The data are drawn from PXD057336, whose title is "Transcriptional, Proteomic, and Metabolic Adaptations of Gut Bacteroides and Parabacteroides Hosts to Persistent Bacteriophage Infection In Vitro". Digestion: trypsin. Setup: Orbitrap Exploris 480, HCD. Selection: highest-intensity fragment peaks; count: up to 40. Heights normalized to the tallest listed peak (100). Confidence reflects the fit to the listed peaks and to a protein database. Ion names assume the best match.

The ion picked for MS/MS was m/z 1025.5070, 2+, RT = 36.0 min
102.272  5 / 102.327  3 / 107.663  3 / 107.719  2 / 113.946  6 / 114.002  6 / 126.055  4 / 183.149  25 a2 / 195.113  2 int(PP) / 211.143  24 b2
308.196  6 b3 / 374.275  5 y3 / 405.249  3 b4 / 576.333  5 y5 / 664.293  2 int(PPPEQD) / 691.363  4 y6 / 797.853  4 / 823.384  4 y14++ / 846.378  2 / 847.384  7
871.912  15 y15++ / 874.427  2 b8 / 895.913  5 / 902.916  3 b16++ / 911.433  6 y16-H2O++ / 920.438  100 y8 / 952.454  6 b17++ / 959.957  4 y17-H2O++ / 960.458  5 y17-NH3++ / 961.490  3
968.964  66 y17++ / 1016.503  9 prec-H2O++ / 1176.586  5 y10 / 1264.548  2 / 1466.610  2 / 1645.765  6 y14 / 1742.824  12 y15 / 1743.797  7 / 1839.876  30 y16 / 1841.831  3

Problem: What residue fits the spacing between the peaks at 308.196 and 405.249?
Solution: Taking the difference yields 97.053, in agreement with proline (P), residue mass 97.053.

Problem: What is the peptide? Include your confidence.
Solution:
- LPPPPEQDQKNDDSDKVK [very strong]

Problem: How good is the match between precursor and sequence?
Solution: The computed m/z is 1025.5080; the error is therefore -1.0 ppm.

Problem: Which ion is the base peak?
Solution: That's y8 at m/z 920.438, in other words the last 8 residues (NDDSDKVK), charge 1+.